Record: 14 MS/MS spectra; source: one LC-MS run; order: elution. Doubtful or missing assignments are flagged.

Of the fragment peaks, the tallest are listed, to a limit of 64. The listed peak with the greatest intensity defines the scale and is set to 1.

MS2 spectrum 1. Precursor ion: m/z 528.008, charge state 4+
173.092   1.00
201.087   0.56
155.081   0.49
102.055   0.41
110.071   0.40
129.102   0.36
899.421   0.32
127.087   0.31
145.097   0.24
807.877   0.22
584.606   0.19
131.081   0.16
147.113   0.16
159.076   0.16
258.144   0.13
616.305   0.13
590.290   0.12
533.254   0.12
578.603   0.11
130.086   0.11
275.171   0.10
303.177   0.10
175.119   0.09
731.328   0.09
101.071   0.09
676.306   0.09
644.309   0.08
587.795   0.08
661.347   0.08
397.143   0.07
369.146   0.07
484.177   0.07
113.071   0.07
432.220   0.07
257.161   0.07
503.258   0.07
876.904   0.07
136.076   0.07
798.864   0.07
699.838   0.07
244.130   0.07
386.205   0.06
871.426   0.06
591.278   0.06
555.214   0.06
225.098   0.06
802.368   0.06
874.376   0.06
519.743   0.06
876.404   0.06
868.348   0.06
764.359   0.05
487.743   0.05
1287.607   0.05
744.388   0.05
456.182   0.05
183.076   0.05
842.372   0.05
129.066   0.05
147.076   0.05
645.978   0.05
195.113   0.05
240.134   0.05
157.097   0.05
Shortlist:
1) QQHPSKPQQDAEAASAEQR via the M+3 peak, fairly confident
2) TAALHSESHTERDQEIQR via the M+1 peak, doubtful
Cleavages seen: 5 of 18 | Protein: Mastermind-like protein 3 (MAML3, Q96JK9) | Residues: 132-150 | Taxon: Homo sapiens | Measured neutral mass: 2108.003 Da (M+3 peak)
Annotation for the first candidate: 102.055 [E immonium], 110.071 [H immonium], 590.290 [y_5], 303.177 [y_2], 175.119 [y_1], 101.071 [a_1], 432.220 [y_3], 503.258 [y_4]

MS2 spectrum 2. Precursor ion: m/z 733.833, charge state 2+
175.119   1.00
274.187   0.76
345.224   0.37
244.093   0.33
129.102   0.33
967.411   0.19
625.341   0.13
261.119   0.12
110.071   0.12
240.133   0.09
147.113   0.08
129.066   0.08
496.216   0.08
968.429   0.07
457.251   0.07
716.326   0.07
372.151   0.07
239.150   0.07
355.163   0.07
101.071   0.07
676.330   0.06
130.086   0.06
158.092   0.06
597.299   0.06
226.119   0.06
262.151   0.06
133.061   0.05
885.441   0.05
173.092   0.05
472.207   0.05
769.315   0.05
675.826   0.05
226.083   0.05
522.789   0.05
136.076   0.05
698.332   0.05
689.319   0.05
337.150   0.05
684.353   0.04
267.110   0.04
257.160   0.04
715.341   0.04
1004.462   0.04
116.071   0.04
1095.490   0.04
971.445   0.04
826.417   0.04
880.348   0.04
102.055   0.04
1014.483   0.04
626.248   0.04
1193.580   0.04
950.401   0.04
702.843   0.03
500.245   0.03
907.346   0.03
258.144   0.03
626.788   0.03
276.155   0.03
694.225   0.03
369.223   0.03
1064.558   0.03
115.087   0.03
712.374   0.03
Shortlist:
1) GADQKPTSADC[Trioxidation]AVR, fairly confident
Cleavages seen: 10 of 13 | Protein: SURP and G-patch domain-containing protein 2 (SUGP2, Q8IX01) | Residues: 646-659 | Taxon: Homo sapiens | Measured neutral mass: 1465.651 Da
Annotation: 175.119 [y_1], 274.187 [y_2], 345.224 [y_3], 244.093 [b_3], 967.411 [y_9], 129.066 [b_2], 496.216 [y_4], 372.151 [b_4], 101.071 [a_2], 158.092 [y_1-NH3], 597.299 [b_6], 769.315 [y_7], 226.083 [b_3-H2O], 257.160 [y_2-NH3], 971.445 [b_10], 500.245 [b_5]

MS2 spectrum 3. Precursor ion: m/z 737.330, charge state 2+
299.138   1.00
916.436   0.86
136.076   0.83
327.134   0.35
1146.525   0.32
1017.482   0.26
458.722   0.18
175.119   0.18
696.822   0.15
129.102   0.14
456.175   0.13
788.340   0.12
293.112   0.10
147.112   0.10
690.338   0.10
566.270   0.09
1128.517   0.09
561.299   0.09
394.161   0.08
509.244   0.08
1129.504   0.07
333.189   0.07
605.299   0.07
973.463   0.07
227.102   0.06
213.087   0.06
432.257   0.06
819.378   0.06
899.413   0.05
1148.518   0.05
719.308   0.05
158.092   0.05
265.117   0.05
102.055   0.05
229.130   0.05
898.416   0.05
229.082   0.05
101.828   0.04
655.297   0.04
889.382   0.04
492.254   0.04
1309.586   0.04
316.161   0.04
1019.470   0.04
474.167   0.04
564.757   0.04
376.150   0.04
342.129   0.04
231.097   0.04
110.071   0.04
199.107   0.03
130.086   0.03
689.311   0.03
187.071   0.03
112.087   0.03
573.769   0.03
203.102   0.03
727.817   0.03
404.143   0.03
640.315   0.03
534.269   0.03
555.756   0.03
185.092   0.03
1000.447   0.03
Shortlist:
1) YYETPEEEREK via the M+1 peak, confident
Cleavages seen: 9 of 10 | Protein: Lysine-specific demethylase 2A (KDM2A, Q9Y2K7) | Residues: 129-139 | Taxon: Homo sapiens | Measured neutral mass: 1472.645 Da (M+1 peak)
Annotation: 299.138 [a_2], 916.436 [y_7], 136.076 [Y immonium], 327.134 [b_2], 1146.525 [y_9], 1017.482 [y_8], 458.722 [y_7++], 129.102 [y_1-H2O], 456.175 [b_3], 293.112 [internal YE], 147.112 [y_1], 690.338 [y_5], 1128.517 [y_9-H2O], 561.299 [y_4], 394.161 [internal YET], 509.244 [y_8++], 1129.504 [y_9-NH3], 227.102 [internal PE], 213.087 [internal ET-H2O], 432.257 [y_3], 819.378 [y_6], 899.413 [y_7-NH3], 265.117 [internal YE-CO], 102.055 [E immonium], 898.416 [y_7-H2O], 655.297 [y_10++], 1309.586 [y_10], 564.757 [y_9-H2O++], 376.150 [internal YET-H2O], 231.097 [internal ET], 199.107 [internal TP], 130.086 [y_1-NH3], 112.087 [R-NH3 immonium], 573.769 [y_9++], 203.102 [internal ET-CO], 727.817 [prec-H2O++], 1000.447 [y_8-NH3]

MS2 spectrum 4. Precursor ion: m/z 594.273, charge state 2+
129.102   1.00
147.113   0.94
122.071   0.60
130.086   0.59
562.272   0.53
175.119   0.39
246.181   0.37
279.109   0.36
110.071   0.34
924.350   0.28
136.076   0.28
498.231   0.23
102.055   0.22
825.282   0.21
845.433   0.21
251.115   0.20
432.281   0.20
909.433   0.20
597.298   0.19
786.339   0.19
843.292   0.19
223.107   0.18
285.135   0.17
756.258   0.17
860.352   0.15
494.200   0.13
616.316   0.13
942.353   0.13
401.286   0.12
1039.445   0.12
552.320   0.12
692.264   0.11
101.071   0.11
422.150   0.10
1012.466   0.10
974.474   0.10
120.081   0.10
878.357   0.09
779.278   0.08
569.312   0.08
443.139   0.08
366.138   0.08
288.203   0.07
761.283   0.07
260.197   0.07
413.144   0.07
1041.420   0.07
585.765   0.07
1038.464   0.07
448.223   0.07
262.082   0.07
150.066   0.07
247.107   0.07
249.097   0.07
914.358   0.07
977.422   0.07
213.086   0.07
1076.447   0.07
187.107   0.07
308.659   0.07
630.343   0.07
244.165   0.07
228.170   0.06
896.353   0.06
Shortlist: unidentified
Measured neutral mass: 1186.531 Da

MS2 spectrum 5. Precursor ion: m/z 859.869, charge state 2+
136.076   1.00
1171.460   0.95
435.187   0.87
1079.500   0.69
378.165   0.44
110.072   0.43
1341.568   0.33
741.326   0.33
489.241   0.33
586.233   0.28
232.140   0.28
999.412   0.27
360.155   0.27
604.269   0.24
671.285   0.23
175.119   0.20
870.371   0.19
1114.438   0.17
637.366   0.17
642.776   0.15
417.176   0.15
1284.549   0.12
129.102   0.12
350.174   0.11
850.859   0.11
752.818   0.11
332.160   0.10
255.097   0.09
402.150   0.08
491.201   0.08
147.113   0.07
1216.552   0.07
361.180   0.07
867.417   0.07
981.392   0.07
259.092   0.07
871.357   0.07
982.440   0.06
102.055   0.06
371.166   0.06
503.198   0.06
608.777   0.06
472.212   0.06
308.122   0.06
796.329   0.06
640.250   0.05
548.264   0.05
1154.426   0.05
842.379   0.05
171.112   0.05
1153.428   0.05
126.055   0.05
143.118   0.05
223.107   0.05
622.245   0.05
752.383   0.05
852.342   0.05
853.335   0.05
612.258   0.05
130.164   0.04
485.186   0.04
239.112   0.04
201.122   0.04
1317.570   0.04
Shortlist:
1) [Formyl]-VSYGIGDEEHDQEGR, fairly confident
Cleavages seen: 14 of 14 | Protein: DNA repair nuclease/redox regulator APEX1 (APEX1, P27695) | Residues: 142-156 | Taxon: Homo sapiens | Measured neutral mass: 1717.723 Da
Annotation: 136.076 [Y immonium], 1171.460 [y_10], 435.187 [b_4], 378.165 [b_3], 110.072 [H immonium], 1341.568 [y_12], 741.326 [y_6], 489.241 [y_4], 586.233 [y_10++], 232.140 [y_2], 999.412 [y_8], 360.155 [b_3-H2O], 604.269 [y_5], 671.285 [y_12++], 175.119 [y_1], 870.371 [y_7], 1114.438 [y_9], 642.776 [y_11++], 417.176 [b_4-H2O], 1284.549 [y_11], 350.174 [a_3], 850.859 [prec-H2O++], 752.818 [y_13++], 491.201 [y_8-H2O++], 361.180 [y_3], 259.092 [internal EE], 102.055 [E immonium], 472.212 [y_4-NH3], 308.122 [internal SYG], 796.329 [y_14++], 1154.426 [y_10-NH3], 171.112 [internal GI], 143.118 [internal GI-CO], 853.335 [y_7-NH3]

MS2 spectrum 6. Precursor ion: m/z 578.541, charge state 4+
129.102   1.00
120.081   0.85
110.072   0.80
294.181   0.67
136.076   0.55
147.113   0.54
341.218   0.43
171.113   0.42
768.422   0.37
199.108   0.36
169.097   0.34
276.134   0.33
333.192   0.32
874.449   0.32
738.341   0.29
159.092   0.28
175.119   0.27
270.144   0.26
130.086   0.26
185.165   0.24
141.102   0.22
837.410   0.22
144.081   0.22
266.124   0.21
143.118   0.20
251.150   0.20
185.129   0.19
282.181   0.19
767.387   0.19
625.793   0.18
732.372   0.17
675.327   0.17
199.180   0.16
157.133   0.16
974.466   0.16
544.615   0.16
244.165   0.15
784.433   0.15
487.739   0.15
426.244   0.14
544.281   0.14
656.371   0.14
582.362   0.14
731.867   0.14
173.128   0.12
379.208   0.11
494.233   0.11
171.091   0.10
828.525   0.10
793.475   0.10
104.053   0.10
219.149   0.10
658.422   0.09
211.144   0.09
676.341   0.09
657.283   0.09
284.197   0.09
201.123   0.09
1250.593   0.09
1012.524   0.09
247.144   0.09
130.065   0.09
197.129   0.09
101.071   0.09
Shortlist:
1) LHENYNSSIAGHIPTGFMPPK via the M+1 peak, fairly confident
Cleavages seen: 6 of 20 | Protein: Sulfate transporter (SLC26A2, P50443) | Residues: 352-372 | Taxon: Homo sapiens | Measured neutral mass: 2310.135 Da (M+1 peak)
Annotation: 129.102 [y_1-H2O], 120.081 [F immonium], 110.072 [H immonium], 136.076 [Y immonium], 147.113 [y_1], 341.218 [y_3], 171.113 [y_3++], 874.449 [y_8], 130.086 [y_1-NH3], 837.410 [b_16-H2O++], 266.124 [internal AGH], 251.150 [b_2], 244.165 [y_2], 379.208 [internal IAGH], 494.233 [b_4], 104.053 [M immonium]

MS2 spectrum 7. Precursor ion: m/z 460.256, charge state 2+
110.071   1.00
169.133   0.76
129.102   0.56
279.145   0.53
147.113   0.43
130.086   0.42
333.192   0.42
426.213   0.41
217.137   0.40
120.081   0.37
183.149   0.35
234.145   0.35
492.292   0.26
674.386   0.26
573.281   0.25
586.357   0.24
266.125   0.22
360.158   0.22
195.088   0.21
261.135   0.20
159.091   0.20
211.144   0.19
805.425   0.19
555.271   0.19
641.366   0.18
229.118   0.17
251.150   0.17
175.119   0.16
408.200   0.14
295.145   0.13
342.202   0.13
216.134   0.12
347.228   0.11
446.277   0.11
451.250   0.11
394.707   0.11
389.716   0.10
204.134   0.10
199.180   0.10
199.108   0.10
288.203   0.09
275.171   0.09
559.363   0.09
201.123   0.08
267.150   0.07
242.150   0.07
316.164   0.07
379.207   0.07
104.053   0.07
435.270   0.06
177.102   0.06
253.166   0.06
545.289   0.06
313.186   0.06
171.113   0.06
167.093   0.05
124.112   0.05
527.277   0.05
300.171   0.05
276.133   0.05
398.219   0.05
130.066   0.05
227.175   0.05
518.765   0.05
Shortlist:
1) [Formyl]-IHFFLSK, fairly confident
Cleavages seen: 6 of 6 | Protein: Protein DEK (DEK, P35659) | Residues: 94-100 | Taxon: Homo sapiens | Measured neutral mass: 918.497 Da
Annotation: 110.071 [H immonium], 129.102 [y_1-H2O], 279.145 [b_2], 147.113 [y_1], 130.086 [y_1-NH3], 426.213 [b_3], 120.081 [F immonium], 234.145 [y_2], 573.281 [b_4], 261.135 [b_2-H2O], 555.271 [b_4-H2O], 641.366 [y_5], 251.150 [a_2], 408.200 [b_3-H2O], 295.145 [internal FF], 216.134 [y_2-H2O], 347.228 [y_3], 451.250 [prec-H2O++], 389.716 [y_6++], 201.123 [internal LS], 267.150 [internal FF-CO], 545.289 [a_4], 398.219 [a_3]

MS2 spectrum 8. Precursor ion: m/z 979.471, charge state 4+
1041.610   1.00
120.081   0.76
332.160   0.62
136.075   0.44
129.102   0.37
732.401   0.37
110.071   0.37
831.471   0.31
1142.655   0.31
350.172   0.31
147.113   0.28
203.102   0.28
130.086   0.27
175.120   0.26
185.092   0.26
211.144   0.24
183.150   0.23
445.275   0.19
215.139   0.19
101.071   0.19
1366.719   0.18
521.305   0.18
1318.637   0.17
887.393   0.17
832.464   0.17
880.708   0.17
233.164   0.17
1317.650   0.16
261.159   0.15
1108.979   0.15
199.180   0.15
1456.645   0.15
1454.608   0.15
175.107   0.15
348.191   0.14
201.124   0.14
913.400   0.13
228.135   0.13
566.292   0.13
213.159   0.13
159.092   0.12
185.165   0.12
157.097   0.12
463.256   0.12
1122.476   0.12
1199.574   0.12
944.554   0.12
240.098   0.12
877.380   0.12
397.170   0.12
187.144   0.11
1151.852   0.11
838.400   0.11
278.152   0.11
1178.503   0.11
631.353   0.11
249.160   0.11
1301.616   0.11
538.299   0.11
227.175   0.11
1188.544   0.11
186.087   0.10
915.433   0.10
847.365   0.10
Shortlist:
1) TTFIFTSDHGMTDWGSHGAGHPSETLTPLVTWGAGIK via the M+2 peak, fairly confident
Cleavages seen: 14 of 36 | Protein: GPI ethanolamine phosphate transferase 1 (PIGN, O95427) | Residues: 255-291 | Taxon: Homo sapiens | Measured neutral mass: 3913.855 Da (M+2 peak)
Annotation: 1041.610 [y_10], 120.081 [F immonium], 332.160 [b_3-H2O], 129.102 [y_1-H2O], 732.401 [y_7], 110.071 [H immonium], 831.471 [y_8], 1142.655 [y_11], 350.172 [b_3], 147.113 [y_1], 203.102 [b_2], 130.086 [y_1-NH3], 185.092 [b_2-H2O], 211.144 [internal PL], 183.150 [internal PL-CO], 445.275 [y_5], 215.139 [internal TL], 521.305 [y_10++], 233.164 [internal FI-CO], 261.159 [internal FI], 1454.608 [b_13], 175.107 [a_2], 201.124 [internal VT], 213.159 [internal LV], 159.092 [W immonium], 185.165 [internal LV-CO], 463.256 [b_4], 1122.476 [b_21++], 1199.574 [b_34+++], 944.554 [y_9], 187.144 [internal TL-CO], 631.353 [y_6], 186.087 [internal GAG]

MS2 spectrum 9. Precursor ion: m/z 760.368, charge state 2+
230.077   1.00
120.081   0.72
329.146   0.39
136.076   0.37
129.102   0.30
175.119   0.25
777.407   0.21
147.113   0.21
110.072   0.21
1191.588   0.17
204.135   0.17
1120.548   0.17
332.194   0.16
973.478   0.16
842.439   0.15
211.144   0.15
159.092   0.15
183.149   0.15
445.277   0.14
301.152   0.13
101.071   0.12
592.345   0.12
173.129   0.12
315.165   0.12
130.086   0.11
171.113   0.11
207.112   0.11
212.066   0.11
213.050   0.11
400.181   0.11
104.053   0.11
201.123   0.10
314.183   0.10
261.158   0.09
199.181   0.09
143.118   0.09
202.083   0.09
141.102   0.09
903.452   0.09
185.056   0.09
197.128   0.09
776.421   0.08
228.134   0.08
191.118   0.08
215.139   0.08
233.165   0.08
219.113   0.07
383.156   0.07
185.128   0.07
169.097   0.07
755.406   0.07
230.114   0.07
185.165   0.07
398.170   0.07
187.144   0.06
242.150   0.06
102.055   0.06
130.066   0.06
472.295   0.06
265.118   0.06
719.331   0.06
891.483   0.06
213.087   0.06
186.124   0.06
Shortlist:
1) NN[Deamidated]VAFMSYFLQGK, leaning
2) N[Deamidated]NVAFMSYFLQGK, doubtful
Protein: Coatomer subunit beta' (COPB2, P35606) | Residues: 725-737 | Taxon: Homo sapiens | Measured neutral mass: 1518.721 Da
Annotation for the first candidate: 230.077 [b_2], 120.081 [F immonium], 329.146 [b_3], 136.076 [Y immonium], 129.102 [y_1-H2O], 147.113 [y_1], 1191.588 [y_10], 204.135 [y_2], 1120.548 [y_9], 332.194 [y_3], 973.478 [y_8], 842.439 [y_7], 445.277 [y_4], 301.152 [a_3], 101.071 [Q immonium], 592.345 [y_5], 315.165 [y_3-NH3], 130.086 [y_1-NH3], 171.113 [internal VA], 212.066 [b_2-H2O], 213.050 [b_2-NH3], 400.181 [b_4], 104.053 [M immonium], 314.183 [y_3-H2O], 261.158 [internal FL], 143.118 [internal VA-CO], 202.083 [a_2], 191.118 [internal AF-CO], 233.165 [internal FL-CO], 219.113 [internal AF], 383.156 [b_4-NH3], 755.406 [y_6], 398.170 [internal SYF], 242.150 [internal LQ], 186.124 [y_2-H2O]

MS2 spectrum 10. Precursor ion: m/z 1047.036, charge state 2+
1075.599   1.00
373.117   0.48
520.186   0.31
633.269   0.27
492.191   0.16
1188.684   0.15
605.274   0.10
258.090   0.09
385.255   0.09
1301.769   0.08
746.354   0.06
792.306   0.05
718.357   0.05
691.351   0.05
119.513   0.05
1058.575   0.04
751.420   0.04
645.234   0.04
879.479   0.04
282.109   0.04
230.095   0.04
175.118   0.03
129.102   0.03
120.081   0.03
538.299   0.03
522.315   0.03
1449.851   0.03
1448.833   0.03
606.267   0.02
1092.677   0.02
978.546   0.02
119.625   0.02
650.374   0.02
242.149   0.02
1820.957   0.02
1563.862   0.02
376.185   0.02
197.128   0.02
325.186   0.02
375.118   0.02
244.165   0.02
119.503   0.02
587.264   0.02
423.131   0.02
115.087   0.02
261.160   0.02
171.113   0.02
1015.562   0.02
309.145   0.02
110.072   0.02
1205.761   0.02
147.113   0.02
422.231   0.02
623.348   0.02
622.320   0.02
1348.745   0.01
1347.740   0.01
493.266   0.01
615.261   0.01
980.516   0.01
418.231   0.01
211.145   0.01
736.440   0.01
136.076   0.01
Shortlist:
1) [Formyl]-MIPC[Carbamidomethyl]DFLIPVQTQHPIR, fairly confident
Cleavages seen: 13 of 16 | Protein: Glucose-6-phosphate isomerase (GPI, P06744) | Residues: 401-417 | Taxon: Homo sapiens | Measured neutral mass: 2092.057 Da
Annotation: 1075.599 [y_9], 373.117 [internal PC[Carbamidomethyl]D], 520.186 [internal PC[Carbamidomethyl]DF], 633.269 [internal PC[Carbamidomethyl]DFL], 1188.684 [y_10], 258.090 [internal PC[Carbamidomethyl]], 385.255 [y_3], 1301.769 [y_11], 746.354 [internal PC[Carbamidomethyl]DFLI], 792.306 [b_6], 691.351 [internal PVQTQH], 1058.575 [y_9-NH3], 751.420 [y_6], 645.234 [b_5], 879.479 [y_7], 230.095 [internal PC[Carbamidomethyl]-CO], 175.118 [y_1], 120.081 [F immonium], 538.299 [y_9++], 522.315 [y_4], 1448.833 [y_12], 978.546 [y_8], 650.374 [y_5], 1820.957 [y_15], 1563.862 [y_13], 376.185 [internal DFL], 197.128 [internal PV], 325.186 [internal PVQ], 423.131 [internal C[Carbamidomethyl]DF], 261.160 [internal FL], 110.072 [H immonium], 211.145 [internal IP]

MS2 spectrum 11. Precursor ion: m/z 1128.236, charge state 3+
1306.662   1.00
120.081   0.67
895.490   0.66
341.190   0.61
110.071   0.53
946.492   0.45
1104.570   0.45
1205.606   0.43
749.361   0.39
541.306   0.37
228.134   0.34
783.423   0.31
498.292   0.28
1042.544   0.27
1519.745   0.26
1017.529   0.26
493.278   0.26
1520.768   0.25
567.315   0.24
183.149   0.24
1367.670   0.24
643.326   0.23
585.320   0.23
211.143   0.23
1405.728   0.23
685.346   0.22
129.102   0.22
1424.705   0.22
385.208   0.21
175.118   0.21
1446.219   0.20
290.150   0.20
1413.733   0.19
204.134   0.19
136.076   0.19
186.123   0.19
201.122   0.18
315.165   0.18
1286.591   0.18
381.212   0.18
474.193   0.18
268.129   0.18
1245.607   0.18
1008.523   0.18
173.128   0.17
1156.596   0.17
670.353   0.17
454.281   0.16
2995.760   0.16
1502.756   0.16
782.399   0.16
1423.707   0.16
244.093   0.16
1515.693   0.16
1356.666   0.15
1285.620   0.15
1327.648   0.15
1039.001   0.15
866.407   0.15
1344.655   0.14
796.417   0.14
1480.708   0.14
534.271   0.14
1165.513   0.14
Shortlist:
1) LPSTVSPNVFNETEFSLNVTTSAYLESLHGK via the M+1 peak, fairly confident
2) LPSTVSPNVFNETEFSLN[Deamidated]VTTSAYLESLHGK, doubtful
Cleavages seen: 21 of 30 | Protein: Reticulon-3 (RTN3, O95197) | Residues: 611-641 | Taxon: Homo sapiens | Measured neutral mass: 3381.686 Da (M+1 peak)
Annotation for the first candidate: 1306.662 [y_12], 120.081 [F immonium], 895.490 [b_9], 341.190 [y_3], 110.071 [H immonium], 946.492 [y_8], 1104.570 [y_10], 1205.606 [y_11], 541.306 [y_5], 228.134 [internal LN], 783.423 [y_7], 498.292 [b_5], 1042.544 [b_10], 1519.745 [y_14], 1017.529 [y_9], 567.315 [b_6-H2O], 183.149 [a_2], 585.320 [b_6], 211.143 [b_2], 1405.728 [y_13], 129.102 [y_1-H2O], 385.208 [internal PSTV], 204.134 [y_2], 136.076 [Y immonium], 186.123 [y_2-H2O], 201.122 [internal TV], 315.165 [internal SLN], 381.212 [b_4-H2O], 173.128 [internal TV-CO], 1156.596 [b_11], 670.353 [y_6], 454.281 [y_4], 1502.756 [y_14-NH3], 244.093 [internal NE], 1285.620 [b_12], 796.417 [b_8]

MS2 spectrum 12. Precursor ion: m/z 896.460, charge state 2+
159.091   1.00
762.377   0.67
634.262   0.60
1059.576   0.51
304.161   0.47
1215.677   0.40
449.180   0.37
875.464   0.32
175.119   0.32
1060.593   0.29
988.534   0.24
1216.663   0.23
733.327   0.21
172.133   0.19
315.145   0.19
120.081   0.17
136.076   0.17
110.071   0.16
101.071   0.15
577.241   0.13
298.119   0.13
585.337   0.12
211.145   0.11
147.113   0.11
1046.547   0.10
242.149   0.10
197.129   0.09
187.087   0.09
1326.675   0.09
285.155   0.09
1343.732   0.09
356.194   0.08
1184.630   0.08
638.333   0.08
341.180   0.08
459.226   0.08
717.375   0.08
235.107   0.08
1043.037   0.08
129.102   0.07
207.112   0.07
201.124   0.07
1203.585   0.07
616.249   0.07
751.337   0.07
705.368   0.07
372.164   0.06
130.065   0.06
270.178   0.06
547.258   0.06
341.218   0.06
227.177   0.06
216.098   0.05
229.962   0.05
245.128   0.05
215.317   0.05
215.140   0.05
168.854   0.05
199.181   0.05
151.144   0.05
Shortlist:
1) [Formyl]-YAWQGVALLPFVDER, fairly confident
Cleavages seen: 9 of 14 | Protein: 5'-3' exoribonuclease 2 (XRN2, Q9H0D6) | Residues: 642-656 | Taxon: Homo sapiens | Measured neutral mass: 1790.905 Da
Annotation: 159.091 [W immonium], 762.377 [y_6], 634.262 [b_5], 1059.576 [y_9], 304.161 [y_2], 1215.677 [y_11], 449.180 [b_3], 875.464 [y_7], 175.119 [y_1], 988.534 [y_8], 733.327 [b_6], 315.145 [internal WQ], 120.081 [F immonium], 136.076 [Y immonium], 101.071 [Q immonium], 577.241 [b_4], 211.145 [internal LP], 285.155 [internal QGV], 1343.732 [y_12], 356.194 [internal QGVA], 459.226 [internal PFVD], 235.107 [a_2], 616.249 [b_5-H2O], 372.164 [internal WQG], 341.218 [internal GVAL], 227.177 [internal LL], 245.128 [internal PF], 199.181 [internal LL-CO]

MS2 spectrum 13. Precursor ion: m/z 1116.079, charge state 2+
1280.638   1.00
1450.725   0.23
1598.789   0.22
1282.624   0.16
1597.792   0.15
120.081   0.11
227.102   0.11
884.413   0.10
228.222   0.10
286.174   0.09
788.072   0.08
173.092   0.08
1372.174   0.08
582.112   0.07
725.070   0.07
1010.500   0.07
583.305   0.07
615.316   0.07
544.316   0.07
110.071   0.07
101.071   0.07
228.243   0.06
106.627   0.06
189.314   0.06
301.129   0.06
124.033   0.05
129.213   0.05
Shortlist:
1) TALM[Oxidation]SLFGIPLWYFSQSPR via the M+1 peak, fairly confident
Cleavages seen: 6 of 18 | Protein: SUN domain-containing protein 1 (SUN1, O94901) | Residues: 638-656 | Taxon: Homo sapiens | Measured neutral mass: 2230.143 Da (M+1 peak)
Annotation: 1280.638 [y_10], 1450.725 [y_12], 1598.789 [y_13 13C], 1597.792 [y_13], 120.081 [F immonium], 884.413 [y_7], 286.174 [b_3], 173.092 [b_2], 615.316 [b_6-H2O], 101.071 [Q immonium]

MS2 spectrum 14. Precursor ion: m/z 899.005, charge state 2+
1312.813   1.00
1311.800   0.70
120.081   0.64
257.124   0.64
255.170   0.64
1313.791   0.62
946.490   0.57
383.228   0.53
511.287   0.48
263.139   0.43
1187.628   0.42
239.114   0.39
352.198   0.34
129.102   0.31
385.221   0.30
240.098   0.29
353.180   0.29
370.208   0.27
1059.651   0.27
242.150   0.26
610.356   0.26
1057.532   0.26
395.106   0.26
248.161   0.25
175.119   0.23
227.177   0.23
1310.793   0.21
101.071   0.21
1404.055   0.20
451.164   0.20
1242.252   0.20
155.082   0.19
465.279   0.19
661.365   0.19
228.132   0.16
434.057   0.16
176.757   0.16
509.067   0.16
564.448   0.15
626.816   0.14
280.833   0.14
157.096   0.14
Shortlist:
1) [Formyl]-IIQQVLQGLDYLHTK, fairly confident
Cleavages seen: 8 of 14 | Protein: SRSF protein kinase 1 (SRPK1, Q96SB4) | Residues: 192-206 | Taxon: Homo sapiens | Measured neutral mass: 1795.995 Da
Annotation: 255.170 [b_2], 946.490 [y_8], 383.228 [b_3], 511.287 [b_4], 1187.628 [y_10], 352.198 [internal LHT], 129.102 [y_1-H2O], 385.221 [y_3], 370.208 [internal IQQ], 610.356 [b_5], 1057.532 [y_9-NH3], 248.161 [y_2], 227.177 [a_2], 101.071 [Q immonium], 661.365 [y_5]

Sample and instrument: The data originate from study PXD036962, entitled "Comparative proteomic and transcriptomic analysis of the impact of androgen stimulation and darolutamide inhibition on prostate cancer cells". The sample was taken from Homo sapiens. Recorded for this sample: strain: VCaP; material: prostate cancer cell line. The sample was digested using trypsin. These are HCD spectra acquired on Q Exactive Plus.